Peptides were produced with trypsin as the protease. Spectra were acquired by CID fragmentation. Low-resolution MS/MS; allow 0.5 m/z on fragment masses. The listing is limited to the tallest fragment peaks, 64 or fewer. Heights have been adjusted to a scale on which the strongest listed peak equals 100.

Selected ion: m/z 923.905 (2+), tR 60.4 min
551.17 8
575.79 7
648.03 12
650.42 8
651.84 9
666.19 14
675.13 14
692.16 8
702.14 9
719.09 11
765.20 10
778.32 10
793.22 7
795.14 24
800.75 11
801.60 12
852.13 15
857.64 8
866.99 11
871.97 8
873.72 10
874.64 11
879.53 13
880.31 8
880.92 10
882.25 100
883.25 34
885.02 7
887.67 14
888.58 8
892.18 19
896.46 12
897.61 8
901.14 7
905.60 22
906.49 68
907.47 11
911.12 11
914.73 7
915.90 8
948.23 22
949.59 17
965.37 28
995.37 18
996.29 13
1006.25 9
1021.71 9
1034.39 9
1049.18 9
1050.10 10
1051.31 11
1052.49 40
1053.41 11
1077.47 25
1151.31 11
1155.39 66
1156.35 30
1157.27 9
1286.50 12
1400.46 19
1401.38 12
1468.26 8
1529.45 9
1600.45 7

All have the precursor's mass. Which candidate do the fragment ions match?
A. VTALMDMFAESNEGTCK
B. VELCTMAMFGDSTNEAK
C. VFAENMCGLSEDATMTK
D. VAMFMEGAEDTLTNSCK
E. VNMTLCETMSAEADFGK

VFAENMCGLSEDATMTK (C).

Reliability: 99%
Interpreted peaks: y5 (551.17), y6 (666.19), b6-17 (675.13), b6 (692.16), y14^2+ (765.20), b7-17 or y7-17 (778.32), b7 or y7 (795.14), y15^2+ (800.75), b8 (852.13), y8 (882.25), y8 M+1 (883.25), precursor-18^2+ (914.73), b9-17 (948.23), b9 (965.37), y9 (995.37), y9 M+1 (996.29), b10-18 or y10-18 (1034.39), y10 (1052.49), y10 M+1 (1053.41), y11 (1155.39), y11 M+1 (1156.35), y12 (1286.50), y13 (1400.46), y13 M+1 (1401.38), y14 (1529.45), y15 (1600.45)